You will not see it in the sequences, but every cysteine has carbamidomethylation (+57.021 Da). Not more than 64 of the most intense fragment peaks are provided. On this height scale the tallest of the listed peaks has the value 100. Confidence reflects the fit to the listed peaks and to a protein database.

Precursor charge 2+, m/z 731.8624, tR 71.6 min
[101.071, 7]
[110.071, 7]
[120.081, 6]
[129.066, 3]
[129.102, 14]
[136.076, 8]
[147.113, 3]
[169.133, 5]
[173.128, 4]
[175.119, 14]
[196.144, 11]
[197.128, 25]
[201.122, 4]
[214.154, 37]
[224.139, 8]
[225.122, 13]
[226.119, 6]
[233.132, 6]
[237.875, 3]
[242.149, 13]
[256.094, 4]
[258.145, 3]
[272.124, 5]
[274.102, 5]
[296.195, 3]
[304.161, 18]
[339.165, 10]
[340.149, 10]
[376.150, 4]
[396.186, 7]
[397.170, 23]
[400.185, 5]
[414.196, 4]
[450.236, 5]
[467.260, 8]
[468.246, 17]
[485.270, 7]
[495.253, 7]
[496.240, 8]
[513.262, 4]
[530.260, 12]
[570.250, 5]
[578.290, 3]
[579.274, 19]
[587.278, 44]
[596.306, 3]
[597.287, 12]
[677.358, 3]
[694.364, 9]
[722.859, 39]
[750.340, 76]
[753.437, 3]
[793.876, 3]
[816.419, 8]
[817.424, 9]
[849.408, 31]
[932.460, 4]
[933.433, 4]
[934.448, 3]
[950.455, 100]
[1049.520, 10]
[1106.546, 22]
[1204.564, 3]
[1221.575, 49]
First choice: QLDGVTVYGPEER
Certainty: 0.99
PTMs: none; Molecular formula: C63H99N17O23; Intensity explained: 75%; Bond coverage: 10 of 12; Protein match: Cysteine desulfurase (BATR1942_14260, A0ABM5M154); Location: 316-328; Organism: Bacillus atrophaeus; Order not fixed by the main ion series: Q1-L2, P10-E11
Annotation:
[101.071, 7] = a1
[110.071, 7] = ?
[120.081, 6] = ?
[129.066, 3] = ?
[129.102, 14] = ?
[136.076, 8] = Y immonium
[147.113, 3] = ?
[169.133, 5] = ?
[173.128, 4] = int(VT-CO)
[175.119, 14] = y1
[196.144, 11] = ?
[197.128, 25] = ?
[201.122, 4] = int(VT)
[214.154, 37] = a2
[224.139, 8] = b2-H2O
[225.122, 13] = b2-NH3
[226.119, 6] = ?
[233.132, 6] = ?
[237.875, 3] = ?
[242.149, 13] = b2
[256.094, 4] = ?
[258.145, 3] = int(GVT)
[272.124, 5] = int(DGV)
[274.102, 5] = ?
[296.195, 3] = ?
[304.161, 18] = y2
[339.165, 10] = b3-H2O
[340.149, 10] = b3-NH3
[376.150, 4] = ?
[396.186, 7] = b4-H2O
[397.170, 23] = b4-NH3
[400.185, 5] = ?
[414.196, 4] = b4
[450.236, 5] = ?
[467.260, 8] = ?
[468.246, 17] = ?
[485.270, 7] = a5
[495.253, 7] = b5-H2O
[496.240, 8] = b5-NH3
[513.262, 4] = b5
[530.260, 12] = y4
[570.250, 5] = y5-NH3
[578.290, 3] = ?
[579.274, 19] = ?
[587.278, 44] = y5
[596.306, 3] = b6-H2O
[597.287, 12] = b6-NH3
[677.358, 3] = ?
[694.364, 9] = ?
[722.859, 39] = precursor-H2O(2+)
[750.340, 76] = y6
[753.437, 3] = ?
[793.876, 3] = ?
[816.419, 8] = ?
[817.424, 9] = ?
[849.408, 31] = y7
[932.460, 4] = ?
[933.433, 4] = y8-NH3
[934.448, 3] = ?
[950.455, 100] = y8
[1049.520, 10] = y9
[1106.546, 22] = y10
[1204.564, 3] = ?
[1221.575, 49] = y11

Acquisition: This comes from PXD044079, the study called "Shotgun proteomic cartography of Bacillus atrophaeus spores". Taxon: Bacillus atrophaeus ATCC 9372. Conditions of this sample: strain: ATCC 9372; material: spores; extract: SDS-PAGE single band, trypsin digest. Proteins were digested with trypsin. Spectrometer: Q Exactive HF.